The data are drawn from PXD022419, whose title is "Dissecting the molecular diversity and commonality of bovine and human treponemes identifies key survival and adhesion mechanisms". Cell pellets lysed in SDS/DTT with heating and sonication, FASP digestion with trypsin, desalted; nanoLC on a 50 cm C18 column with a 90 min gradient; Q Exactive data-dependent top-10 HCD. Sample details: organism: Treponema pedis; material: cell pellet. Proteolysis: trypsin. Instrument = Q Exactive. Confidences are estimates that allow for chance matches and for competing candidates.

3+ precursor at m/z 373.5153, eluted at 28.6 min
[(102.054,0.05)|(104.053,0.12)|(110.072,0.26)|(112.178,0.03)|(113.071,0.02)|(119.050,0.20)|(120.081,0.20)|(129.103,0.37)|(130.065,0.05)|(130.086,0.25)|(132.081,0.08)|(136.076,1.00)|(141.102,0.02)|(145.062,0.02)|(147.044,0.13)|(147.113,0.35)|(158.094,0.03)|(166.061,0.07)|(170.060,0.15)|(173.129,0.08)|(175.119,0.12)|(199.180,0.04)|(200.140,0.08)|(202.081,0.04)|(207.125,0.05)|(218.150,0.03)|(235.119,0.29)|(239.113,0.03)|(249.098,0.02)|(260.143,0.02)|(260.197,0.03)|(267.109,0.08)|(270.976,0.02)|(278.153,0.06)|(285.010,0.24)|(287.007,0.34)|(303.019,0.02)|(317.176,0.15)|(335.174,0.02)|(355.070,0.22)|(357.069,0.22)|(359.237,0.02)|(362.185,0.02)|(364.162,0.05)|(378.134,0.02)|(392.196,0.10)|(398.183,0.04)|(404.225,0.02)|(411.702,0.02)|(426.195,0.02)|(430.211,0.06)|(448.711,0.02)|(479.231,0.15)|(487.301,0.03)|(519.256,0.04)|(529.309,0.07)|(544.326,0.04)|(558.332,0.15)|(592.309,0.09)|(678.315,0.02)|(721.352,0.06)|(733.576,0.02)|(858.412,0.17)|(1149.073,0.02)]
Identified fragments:
147.113	y1 +K
278.153	y2 +M
335.174	y3 +G
392.196	y4 +G
479.231	y5 +S
592.309	y6 +L
721.352	y7 +E
858.412	y8 +H
398.183	b3 +YPH
129.103	y1-H2O
130.086	y1-NH3
260.143	y2-H2O
202.081	internal-SGG
364.162	internal-PHE
102.054	E immonium
104.053	M immonium
110.072	H immonium
136.076	Y immonium
Match: YPHELSGGMK
Assignment confidence: 99%
Molecular formula: C49H75N13O15S | Cleavages seen: 8 of 9 | Precursor neutral mass: 1117.524 Da